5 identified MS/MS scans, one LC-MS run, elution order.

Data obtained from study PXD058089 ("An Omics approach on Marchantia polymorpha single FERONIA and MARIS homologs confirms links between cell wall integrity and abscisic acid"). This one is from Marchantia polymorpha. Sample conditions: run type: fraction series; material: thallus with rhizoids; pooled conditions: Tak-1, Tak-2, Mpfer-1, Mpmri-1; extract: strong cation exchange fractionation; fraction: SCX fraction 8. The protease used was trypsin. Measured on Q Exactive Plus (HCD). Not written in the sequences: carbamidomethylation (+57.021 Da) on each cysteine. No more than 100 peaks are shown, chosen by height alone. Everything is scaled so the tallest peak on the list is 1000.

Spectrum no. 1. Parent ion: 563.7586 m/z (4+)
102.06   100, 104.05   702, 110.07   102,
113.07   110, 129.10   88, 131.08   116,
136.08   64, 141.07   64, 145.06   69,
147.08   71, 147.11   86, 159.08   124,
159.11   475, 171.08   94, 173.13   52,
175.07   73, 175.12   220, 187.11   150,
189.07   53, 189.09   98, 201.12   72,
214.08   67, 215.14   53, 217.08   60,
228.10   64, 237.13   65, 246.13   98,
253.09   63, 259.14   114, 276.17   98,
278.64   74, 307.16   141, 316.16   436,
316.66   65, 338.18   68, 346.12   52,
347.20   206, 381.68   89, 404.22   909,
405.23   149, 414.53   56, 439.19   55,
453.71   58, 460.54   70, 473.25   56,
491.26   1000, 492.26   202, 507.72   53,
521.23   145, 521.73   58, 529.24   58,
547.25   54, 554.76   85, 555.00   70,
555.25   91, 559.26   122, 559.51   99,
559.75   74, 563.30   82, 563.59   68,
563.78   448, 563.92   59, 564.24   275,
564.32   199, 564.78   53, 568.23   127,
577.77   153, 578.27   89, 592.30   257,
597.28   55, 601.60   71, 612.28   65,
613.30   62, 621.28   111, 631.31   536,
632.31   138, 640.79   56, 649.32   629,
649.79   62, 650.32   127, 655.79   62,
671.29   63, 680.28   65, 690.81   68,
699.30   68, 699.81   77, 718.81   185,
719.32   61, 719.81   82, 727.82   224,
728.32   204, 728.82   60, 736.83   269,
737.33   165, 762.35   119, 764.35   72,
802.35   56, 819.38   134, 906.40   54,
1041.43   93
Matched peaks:
175.12	y1
276.17	y2
347.20	y3
404.22	y4
491.26	y5
246.13	y5++
592.30	y6
649.32	y7
187.11	b2
439.19	b4
568.23	b5
1041.43	b9
521.23	b9++
577.77	b10++
621.28	b11++
414.53	b11+++
736.83	b14++
802.35	b15++
259.14	y2-NH3
473.25	y5-H2O
237.13	y5-H2O++
631.31	y7-H2O
316.16	y7-H2O++
762.35	y8-H2O
381.68	y8-H2O++
819.38	y9-H2O
906.40	y10-H2O
453.71	y10-H2O++
597.28	y13-H2O++
612.28	b11-H2O++
655.79	b12-H2O++
699.30	b13-H2O++
699.81	b13-NH3++
727.82	b14-H2O++
159.11	a2
559.26	p-H2O++++
559.51	p-NH3++++
131.08	internal GT-CO
141.07	internal GT-H2O
145.06	internal SG
147.08	internal SS-CO
159.08	internal GT
171.08	internal TS-H2O
173.13	internal LS-CO
175.07	internal SS
189.07	internal GM
189.09	internal TS
201.12	internal LS
217.08	internal SE
253.09	internal DH
346.12	internal SEE
102.06	immonium E
104.05	immonium M
110.07	immonium H
316.66	y7-H2O++ 13C
405.23	y4 13C
492.26	y5 13C
521.73	b9++ 13C
559.75	p-NH3++++ 13C
578.27	b10++ 13C
632.31	y7-H2O 13C
728.32	b14-H2O++ 13C
728.82	b14-H2O++ 13C2
737.33	b14++ 13C
Suggested sequence: SVDHEKSEELSSSGMGTSGATR
ID confidence: 99%
Modified residues: none
Chemical formula: C88H146N28O39S
Share of listed intensity explained: 76%
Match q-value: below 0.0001
Organism: Marchantia polymorpha

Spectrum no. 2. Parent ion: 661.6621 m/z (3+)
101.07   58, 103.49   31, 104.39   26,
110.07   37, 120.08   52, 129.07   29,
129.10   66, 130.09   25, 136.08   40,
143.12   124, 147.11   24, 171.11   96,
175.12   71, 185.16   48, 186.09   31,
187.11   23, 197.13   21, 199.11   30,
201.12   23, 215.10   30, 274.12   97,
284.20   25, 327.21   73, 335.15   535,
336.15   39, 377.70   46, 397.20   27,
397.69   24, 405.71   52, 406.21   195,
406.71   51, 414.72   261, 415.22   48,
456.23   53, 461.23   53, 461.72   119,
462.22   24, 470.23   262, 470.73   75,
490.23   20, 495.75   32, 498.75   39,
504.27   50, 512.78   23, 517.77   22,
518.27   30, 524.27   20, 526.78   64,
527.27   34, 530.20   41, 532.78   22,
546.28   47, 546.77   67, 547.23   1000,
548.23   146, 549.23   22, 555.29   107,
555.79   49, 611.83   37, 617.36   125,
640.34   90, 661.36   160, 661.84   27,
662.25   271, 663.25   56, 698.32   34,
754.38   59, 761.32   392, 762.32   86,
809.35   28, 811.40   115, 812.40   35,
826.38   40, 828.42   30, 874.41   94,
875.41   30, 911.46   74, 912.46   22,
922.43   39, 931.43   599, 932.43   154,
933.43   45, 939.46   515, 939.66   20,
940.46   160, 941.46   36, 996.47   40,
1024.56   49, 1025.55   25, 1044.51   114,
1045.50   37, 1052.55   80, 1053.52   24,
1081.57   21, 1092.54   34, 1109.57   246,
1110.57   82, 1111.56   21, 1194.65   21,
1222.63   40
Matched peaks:
175.12	y1
335.15	y2
547.23	y4
274.12	y4++
761.32	y6
874.41	y7
931.43	y8
1044.51	y9
171.11	b2
327.21	b3
640.34	b6
754.38	b7
377.70	b7++
811.40	b8
406.21	b8++
939.46	b9
470.23	b9++
1052.55	b10
526.78	b10++
1109.57	b11
555.29	b11++
611.83	b12++
530.20	y4-NH3
397.20	b8-H2O++
397.69	b8-NH3++
922.43	b9-NH3
461.23	b9-H2O++
461.72	b9-NH3++
517.77	b10-H2O++
518.27	b10-NH3++
1092.54	b11-NH3
546.28	b11-H2O++
546.77	b11-NH3++
143.12	a2
911.46	a9
1024.56	a10
1081.57	a11
186.09	internal GQ
187.11	internal VD-CO
199.11	internal PT
215.10	internal VD
284.20	internal IGI
101.07	immonium Q
336.15	y2 13C
406.71	b8++ 13C
462.22	b9-NH3++ 13C
470.73	b9++ 13C
548.23	y4 13C
549.23	y4 13C2
555.79	b11++ 13C
762.32	y6 13C
812.40	b8 13C
875.41	y7 13C
912.46	a9 13C
932.43	y8 13C
933.43	y8 13C2
940.46	b9 13C
941.46	b9 13C2
1110.57	b11 13C
Suggested sequence: IGRPTDNGQIGIVDPDCR
ID confidence: 99%
Modified residues: only the fixed ones
Chemical formula: C81H135N27O29S
Share of listed intensity explained: 77%
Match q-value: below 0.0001

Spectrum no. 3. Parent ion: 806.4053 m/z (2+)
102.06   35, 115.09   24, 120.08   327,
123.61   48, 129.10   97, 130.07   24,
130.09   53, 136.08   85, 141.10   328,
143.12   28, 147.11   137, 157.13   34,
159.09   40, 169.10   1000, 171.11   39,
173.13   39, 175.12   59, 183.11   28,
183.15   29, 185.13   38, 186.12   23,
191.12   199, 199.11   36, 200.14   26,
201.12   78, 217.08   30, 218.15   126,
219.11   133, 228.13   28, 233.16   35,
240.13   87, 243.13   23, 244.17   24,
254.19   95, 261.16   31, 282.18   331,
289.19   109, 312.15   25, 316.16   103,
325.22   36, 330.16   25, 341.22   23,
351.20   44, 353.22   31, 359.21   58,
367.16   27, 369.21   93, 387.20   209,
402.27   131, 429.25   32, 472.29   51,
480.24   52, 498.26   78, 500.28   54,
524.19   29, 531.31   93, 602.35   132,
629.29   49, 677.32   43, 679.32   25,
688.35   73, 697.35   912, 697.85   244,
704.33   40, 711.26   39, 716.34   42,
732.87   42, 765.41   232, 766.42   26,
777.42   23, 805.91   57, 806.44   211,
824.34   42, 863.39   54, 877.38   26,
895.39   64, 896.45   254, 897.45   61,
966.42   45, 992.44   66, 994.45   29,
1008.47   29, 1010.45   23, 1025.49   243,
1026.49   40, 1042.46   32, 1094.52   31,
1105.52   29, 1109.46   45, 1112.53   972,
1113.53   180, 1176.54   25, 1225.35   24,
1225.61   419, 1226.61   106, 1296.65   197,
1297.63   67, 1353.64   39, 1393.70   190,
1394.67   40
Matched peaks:
147.11	y1
218.15	y2
289.19	y3
402.27	y4
531.31	y5
602.35	y6
765.41	y7
896.45	y8
1025.49	y9
1112.53	y10
1225.61	y11
1296.65	y12
1393.70	y13
697.35	y13++
732.87	y14++
219.11	b2
316.16	b3
387.20	b4
500.28	b5
1394.67	b13
129.10	y1-H2O
130.09	y1-NH3
200.14	y2-H2O
201.12	y2-NH3
1008.47	y9-NH3
1094.52	y10-H2O
688.35	y13-H2O++
191.12	a2
359.21	a4
472.29	a5
141.10	internal AP-CO
157.13	internal AI-CO
169.10	internal AP
185.13	internal AI
217.08	internal SE
240.13	internal APA
243.13	internal EL
282.18	internal PAI
312.15	internal ISE-H2O
330.16	internal ISE
353.22	internal APAI
369.21	internal PAIS
498.26	internal PAISE
629.29	internal PAISEM
102.06	immonium E
120.08	immonium F
136.08	immonium Y
697.85	y13++ 13C
766.42	y7 13C
897.45	y8 13C
1026.49	y9 13C
1113.53	y10 13C
1226.61	y11 13C
Suggested sequence: FAPAISEMYAELAAK
ID confidence: 99%
Modified residues: none
Chemical formula: C74H114N16O22S
Share of listed intensity explained: 82%
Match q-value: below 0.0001
Organism: Marchantia polymorpha

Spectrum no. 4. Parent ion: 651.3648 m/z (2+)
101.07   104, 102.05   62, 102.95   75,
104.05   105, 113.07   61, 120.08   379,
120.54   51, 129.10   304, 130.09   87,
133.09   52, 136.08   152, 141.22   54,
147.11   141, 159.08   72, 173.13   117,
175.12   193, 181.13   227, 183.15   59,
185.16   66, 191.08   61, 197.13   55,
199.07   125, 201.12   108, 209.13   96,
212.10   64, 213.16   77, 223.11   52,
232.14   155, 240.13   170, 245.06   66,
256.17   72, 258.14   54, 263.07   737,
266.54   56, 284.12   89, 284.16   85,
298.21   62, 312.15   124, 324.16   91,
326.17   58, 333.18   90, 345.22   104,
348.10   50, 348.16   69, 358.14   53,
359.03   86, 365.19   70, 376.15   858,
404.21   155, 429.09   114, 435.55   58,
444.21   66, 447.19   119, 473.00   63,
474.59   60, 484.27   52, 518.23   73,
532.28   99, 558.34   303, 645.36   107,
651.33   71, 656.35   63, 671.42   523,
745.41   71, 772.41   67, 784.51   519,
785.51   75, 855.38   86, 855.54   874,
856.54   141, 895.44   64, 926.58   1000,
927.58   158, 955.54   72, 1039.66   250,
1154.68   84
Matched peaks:
175.12	y1
232.14	y2
345.22	y3
558.34	y5
671.42	y6
784.51	y7
855.54	y8
926.58	y9
1039.66	y10
1154.68	y11
263.07	b2
376.15	b3
447.19	b4
518.23	b5
199.07	b2-CH4SO
245.06	b2-H2O
312.15	b3-CH4SO
358.14	b3-H2O
348.16	a3
185.16	internal VL-CO
213.16	internal VL
256.17	internal LAA
298.21	internal ALL
104.05	immonium M
785.51	y7 13C
856.54	y8 13C
927.58	y9 13C
Suggested sequence: M[Oxidation]DLAALLNVLGR
ID confidence: 99%
Modified residues: oxidation on M1
Chemical formula: C56H100N16O17S
Share of listed intensity explained: 60%
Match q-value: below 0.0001

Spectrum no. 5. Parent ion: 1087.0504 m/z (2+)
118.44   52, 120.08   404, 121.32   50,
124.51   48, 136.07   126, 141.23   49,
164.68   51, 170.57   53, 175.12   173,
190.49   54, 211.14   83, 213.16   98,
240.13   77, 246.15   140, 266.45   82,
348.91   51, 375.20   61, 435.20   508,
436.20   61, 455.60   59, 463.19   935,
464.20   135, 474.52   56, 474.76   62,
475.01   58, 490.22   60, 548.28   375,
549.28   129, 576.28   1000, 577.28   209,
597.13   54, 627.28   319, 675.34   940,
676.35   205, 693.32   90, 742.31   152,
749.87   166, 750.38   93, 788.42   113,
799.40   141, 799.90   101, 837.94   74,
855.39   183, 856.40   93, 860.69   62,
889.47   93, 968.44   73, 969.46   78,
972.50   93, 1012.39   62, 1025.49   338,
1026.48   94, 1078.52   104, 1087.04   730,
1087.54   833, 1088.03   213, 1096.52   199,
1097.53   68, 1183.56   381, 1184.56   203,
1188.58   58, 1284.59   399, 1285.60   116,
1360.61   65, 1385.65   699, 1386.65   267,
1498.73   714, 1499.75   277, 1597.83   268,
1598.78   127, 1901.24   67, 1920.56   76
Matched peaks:
175.12	y1
246.15	y2
375.20	y3
490.22	y4
627.28	y5
742.31	y6
855.39	y7
1025.49	y9
1096.52	y10
1183.56	y11
1284.59	y12
1385.65	y13
1498.73	y14
749.87	y14++
799.40	y15++
463.19	b4
576.28	b5
675.34	b6
788.42	b7
889.47	b8
972.50	b9-H2O
1188.58	b12-NH3
435.20	a4
548.28	a5
1078.52	p-NH3++
1087.04	p++
213.16	internal IV
120.08	immonium F
436.20	a4 13C
464.20	b4 13C
549.28	a5 13C
577.28	b5 13C
676.35	b6 13C
799.90	y15++ 13C
1087.54	p++ 13C
1097.53	y10 13C
1184.56	y11 13C
1285.60	y12 13C
1386.65	y13 13C
Suggested sequence: [Gln->pyro-Glu]-QFGFIVLTTSAGIIDHDEAR
ID confidence: 99%
Modified residues: cyclisation to pyroglutamate on the N-terminus
Chemical formula: C98H149N25O31
Share of listed intensity explained: 81%
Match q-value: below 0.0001
Organism: Marchantia polymorpha